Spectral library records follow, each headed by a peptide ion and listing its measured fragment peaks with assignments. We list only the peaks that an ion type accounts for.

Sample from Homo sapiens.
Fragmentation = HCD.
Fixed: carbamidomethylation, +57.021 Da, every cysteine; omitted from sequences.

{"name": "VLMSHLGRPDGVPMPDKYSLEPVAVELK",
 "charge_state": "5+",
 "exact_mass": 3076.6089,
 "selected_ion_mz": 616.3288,
 "productMz": [129.102, 136.076, 143.118, 147.113, 169.134, 171.113, 173.129, 185.165, 197.129, 201.124, 213.160, 260.197, 268.167, 300.156, 326.172, 341.183, 371.229, 378.237, 389.240, 397.209, 488.309, 496.278, 559.346, 568.296, 582.304, 631.838, 632.339, 658.414, 680.366, 745.886, 755.467, 794.436, 991.561, 1084.627, 1262.666],
 "y": [92, 96, 49, 48, 44, 29, 24, 84, 21, 30, 52, 58, 17, 41, 14, 21, 22, 73, 26, 16, 30, 22, 100, 14, 43, 76, 86, 45, 16, 51, 80, 17, 16, 15, 32],
 "ann": ["y1-H2O+", "immonium Y", "LG-CO internal", "y1+", "VP-CO internal", "LG internal", "SL-CO internal", "a2+", "VP internal", "SL internal", "b2+", "y2+", "PVA internal", "AVE internal", "EPV internal", "PDK internal", "y3-H2O+", "y7++", "y3+", "EPVA internal", "y4+", "b9++", "y5+", "b5+", "b11++", "b12++", "b12++ isotope", "y6+", "b13++", "b14++", "y7+", "y14++", "b9+", "y10+", "b12+"]}
Posterior probability: 99%